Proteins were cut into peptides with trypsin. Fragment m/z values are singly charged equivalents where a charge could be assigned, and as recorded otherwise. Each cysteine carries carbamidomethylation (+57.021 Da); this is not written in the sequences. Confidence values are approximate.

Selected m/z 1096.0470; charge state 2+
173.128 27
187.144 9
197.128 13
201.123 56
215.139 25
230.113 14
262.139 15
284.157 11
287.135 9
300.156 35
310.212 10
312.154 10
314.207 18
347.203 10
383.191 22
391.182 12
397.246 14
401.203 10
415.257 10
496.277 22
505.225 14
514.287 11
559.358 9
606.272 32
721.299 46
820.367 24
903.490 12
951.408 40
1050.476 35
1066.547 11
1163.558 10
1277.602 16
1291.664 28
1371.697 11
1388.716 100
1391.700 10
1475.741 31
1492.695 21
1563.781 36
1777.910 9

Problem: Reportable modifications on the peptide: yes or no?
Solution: Nope.

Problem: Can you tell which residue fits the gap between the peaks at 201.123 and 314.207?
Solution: The interval measures 113.084 and matches leucine or isoleucine (L/I), residue mass 113.084.

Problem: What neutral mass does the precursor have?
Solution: The expression (m/z − 1.00728) × 2 evaluates to 2190.079 Da.

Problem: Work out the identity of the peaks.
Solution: 201.123 b2; 721.299 y6; 951.408 y8; 1050.476 y9; 606.272 y5; 173.128 a2; 215.139 int LT; 820.367 y7; 1492.695 y13; 314.207 b3; 1277.602 y11; 262.139 y2; 505.225 y4; 397.246 b4-H2O; 230.113 int TQ; 197.128 int LT-H2O; 391.182 y3; 415.257 b4; 1163.558 y10; 287.135 int TQG; 187.144 int LT-CO

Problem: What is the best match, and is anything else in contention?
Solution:
1. SLLTQGVTNNIVMVDTNEDK (prob. 0.99)

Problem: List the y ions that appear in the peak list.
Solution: y2, y3, y4, y5, y6, y7, y8, y9, y10, y11 and y13.